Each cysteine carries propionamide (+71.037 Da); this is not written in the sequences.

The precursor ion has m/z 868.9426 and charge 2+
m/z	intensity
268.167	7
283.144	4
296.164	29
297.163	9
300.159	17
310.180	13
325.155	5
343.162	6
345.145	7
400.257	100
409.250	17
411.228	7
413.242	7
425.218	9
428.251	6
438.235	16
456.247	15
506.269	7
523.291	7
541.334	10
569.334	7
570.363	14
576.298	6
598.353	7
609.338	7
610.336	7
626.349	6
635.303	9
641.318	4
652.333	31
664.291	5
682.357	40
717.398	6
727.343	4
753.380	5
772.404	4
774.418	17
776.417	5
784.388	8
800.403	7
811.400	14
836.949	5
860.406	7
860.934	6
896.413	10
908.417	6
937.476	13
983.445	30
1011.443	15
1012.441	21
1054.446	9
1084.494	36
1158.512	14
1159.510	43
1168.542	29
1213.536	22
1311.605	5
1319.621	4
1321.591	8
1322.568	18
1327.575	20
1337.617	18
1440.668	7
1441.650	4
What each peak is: y4 400.26, y6 +GI 570.36, y7 +M[Oxidation] 717.40, y8 +G 774.42, y9 +Y 937.48, y11 +GC 1168.54, y12^2+ +L 641.32, y14^2+ +GD 727.34, b5 456.25, b6 +L 569.33, b7 +G 626.35, b8 +C 800.40, b13 1337.62, b5-18 438.24, b13-18 1319.62, a5 428.25, a6 541.33, a7 598.35, a8 772.40, int(GIP) 268.17, int(GLGD) 343.16
Sequence: LGLGDLGCYGM[Oxidation]GIPVGK (99%)
Modified residues: oxidation on M11
Bonds covered: 9 of 16
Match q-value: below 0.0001
From protein: NADP-dependent malic enzyme, mitochondrial (ME3, Q16798)
Protein's organism: Homo sapiens
Precursor neutral mass: 1735.871 Da
Cleavage: one end was not made by the enzyme

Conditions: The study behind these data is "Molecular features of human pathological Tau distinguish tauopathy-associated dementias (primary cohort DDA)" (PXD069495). The biological material was derived from Homo sapiens. Proteins were subjected to digestion with trypsin. Mass spectrometer: timsTOF Pro.